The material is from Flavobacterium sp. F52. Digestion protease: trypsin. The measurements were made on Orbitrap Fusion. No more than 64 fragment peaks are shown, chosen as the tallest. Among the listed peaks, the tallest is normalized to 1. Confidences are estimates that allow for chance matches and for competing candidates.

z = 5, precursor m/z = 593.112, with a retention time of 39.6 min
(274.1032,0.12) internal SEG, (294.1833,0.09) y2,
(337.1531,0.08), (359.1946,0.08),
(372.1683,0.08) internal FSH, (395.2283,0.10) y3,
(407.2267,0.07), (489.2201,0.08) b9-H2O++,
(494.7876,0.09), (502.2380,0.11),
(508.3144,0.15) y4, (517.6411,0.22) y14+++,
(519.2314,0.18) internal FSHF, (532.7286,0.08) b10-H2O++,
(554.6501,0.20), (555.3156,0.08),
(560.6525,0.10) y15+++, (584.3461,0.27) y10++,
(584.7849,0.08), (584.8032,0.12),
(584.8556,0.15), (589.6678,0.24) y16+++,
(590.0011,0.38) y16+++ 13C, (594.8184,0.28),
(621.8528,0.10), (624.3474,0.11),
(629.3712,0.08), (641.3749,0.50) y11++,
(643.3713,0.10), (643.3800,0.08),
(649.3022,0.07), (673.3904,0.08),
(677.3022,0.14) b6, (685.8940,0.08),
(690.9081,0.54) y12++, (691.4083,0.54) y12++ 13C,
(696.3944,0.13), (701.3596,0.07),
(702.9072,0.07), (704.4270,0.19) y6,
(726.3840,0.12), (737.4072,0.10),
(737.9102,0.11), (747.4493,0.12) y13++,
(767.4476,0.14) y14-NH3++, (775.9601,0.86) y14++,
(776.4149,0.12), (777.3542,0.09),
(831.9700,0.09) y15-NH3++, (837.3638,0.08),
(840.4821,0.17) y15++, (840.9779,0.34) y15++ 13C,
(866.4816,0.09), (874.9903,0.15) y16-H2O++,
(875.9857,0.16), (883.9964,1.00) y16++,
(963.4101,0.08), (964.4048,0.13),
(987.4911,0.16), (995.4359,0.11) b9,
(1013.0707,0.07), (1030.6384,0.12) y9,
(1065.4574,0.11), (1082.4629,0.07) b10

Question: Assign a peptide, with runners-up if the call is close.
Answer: TGFSHFFNGSISEGLVNHAVRPVITFK [almost certain]

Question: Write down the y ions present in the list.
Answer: y2, y3, y4, y6, y9, y10, y11, y12, y13, y14, y15 and y16.

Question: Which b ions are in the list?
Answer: b6, b9 and b10.

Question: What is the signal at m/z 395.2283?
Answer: The peak at m/z 395.2283 comes from y3, that is, the last 3 residues (TFK), charge 1+.

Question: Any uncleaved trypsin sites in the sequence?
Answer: The peptide contains none.